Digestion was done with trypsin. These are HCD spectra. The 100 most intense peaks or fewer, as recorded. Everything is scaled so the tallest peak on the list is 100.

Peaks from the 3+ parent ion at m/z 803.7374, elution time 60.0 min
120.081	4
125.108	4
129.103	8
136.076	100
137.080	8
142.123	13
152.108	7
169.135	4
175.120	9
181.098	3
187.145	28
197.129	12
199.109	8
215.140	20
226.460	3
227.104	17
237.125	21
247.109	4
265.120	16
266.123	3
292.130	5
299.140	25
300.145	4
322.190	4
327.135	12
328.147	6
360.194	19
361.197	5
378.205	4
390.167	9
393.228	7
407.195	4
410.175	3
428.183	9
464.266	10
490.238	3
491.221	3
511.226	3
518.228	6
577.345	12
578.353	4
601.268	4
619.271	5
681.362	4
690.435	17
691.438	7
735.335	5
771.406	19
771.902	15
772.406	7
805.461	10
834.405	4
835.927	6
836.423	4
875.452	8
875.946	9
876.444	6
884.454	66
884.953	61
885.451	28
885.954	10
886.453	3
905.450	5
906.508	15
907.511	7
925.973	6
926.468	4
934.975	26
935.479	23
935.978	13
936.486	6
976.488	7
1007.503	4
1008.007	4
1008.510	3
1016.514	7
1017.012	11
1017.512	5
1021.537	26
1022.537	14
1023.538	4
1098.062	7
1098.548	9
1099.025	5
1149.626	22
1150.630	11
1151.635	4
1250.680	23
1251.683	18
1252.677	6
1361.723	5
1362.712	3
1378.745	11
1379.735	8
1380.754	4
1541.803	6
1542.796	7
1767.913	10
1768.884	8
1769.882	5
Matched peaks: y1 +R 175.120; y2 +F 322.190; y3 +A 393.228; y4 +A 464.266; y5 +L 577.345; y6 +I 690.435; y7 +D 805.461; y8 +T 906.508; y9 +D 1021.537; y10 +K 1149.626; y11 +T 1250.680; y12 +Q 1378.745; y13 +Y 1541.803; y13^2 771.406; y14^2 +E 835.927; y15 +P 1767.913; y15^2 884.454; y16^2 +T 934.975; y17^2 +Y 1016.514; b2 +LT 215.140; b3 +Y 378.205; y12-NH3 1361.723; y12-NH3^2 681.362; y15-H2O^2 875.452; y16-H2O^2 925.973; y17-H2O^2 1007.503; b2-H2O 197.129; b3-H2O 360.194; a2 187.145; internal TP-H2O 181.098; internal TP 199.109; internal PE 227.104; internal TY-CO 237.125; internal TY-H2O 247.109; internal TY 265.120; internal YQ 292.130; internal YY-CO 299.140; internal YY 327.135; internal PEY 390.167; internal TYY-H2O 410.175; internal TYY 428.183; internal PEYQ 518.228; internal PEYQT 619.271; imm. F 120.081; imm. Y 136.076; imm. Y+i 137.080; internal TY+i 266.123; internal YY-CO+i 300.145; b3-H2O+i 361.197; y5+i 578.353; y6+i 691.438; y13^2+i 771.902; y13^2+2i 772.406; y14^2+i 836.423; y15^2+i 884.953; y15^2+2i 885.451; y15^2+3i 885.954; y8+i 907.511; y16-H2O^2+i 926.468; y16^2+i 935.479; y16^2+2i 935.978; y16^2+3i 936.486; y17-H2O^2+i 1008.007; y17-H2O^2+2i 1008.510; y17^2+i 1017.012; y17^2+2i 1017.512; y9+i 1022.537; y9+2i 1023.538; y10+i 1150.630; y10+2i 1151.635; y11+i 1251.683; y11+2i 1252.677; y13+i 1542.796
Assignment: LTYYTPEYQTKDTDILAAFR
ID confidence: 99%
Modifications: none | Molecular formula: C111H165N25O35 | Theoretical neutral mass: 2408.1900 Da | Share of listed intensity explained: 87% | Measured neutral mass: 2408.190 Da | Order not fixed by the main ion series: L1-T2